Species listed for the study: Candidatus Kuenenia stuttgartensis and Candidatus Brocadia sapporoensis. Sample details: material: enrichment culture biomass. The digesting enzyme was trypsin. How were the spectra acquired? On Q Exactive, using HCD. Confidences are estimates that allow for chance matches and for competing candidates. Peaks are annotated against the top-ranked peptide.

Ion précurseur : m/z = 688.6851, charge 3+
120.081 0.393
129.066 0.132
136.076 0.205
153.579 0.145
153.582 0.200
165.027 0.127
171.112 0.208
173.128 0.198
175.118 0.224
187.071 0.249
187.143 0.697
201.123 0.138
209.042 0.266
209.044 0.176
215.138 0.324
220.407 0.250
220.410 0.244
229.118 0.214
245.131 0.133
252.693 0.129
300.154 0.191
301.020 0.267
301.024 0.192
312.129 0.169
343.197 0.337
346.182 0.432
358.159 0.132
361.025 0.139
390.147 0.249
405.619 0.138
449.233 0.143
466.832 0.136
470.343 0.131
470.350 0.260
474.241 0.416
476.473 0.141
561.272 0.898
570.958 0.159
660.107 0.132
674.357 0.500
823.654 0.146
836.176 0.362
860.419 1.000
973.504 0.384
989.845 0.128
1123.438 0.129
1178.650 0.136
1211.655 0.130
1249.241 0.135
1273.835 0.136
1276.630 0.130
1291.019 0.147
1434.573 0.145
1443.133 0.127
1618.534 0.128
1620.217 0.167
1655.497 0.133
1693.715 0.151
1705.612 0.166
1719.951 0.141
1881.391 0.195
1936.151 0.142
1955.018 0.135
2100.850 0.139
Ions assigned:
- y(1) +R, 175.12
- y(3) +GN, 346.18
- y(5) +SQ, 561.27
- y(6) +L, 674.36
- y(8) +GE, 860.42
- y(9) +I, 973.50
- b(2) +TI, 215.14
- b(3) +Q, 343.20
- b(4) +M, 474.24
- a(2), 187.14
- IGE internal, 300.15
- LDE internal, 358.16
- immonium F, 120.08
Sequences that fit: {"TIQMFLDEIIGELSQGNR": 0.99}
Mods: none
Monoisotopic mass: 2063.0357 Da
Share of listed intensity explained: 41%
Bonds covered: 9 of 17
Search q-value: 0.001
Observed mass: 2063.033 Da
Residues whose order the peaks leave open: T1-I2, F5-I9, G11-E12, S14-Q15, G16-N17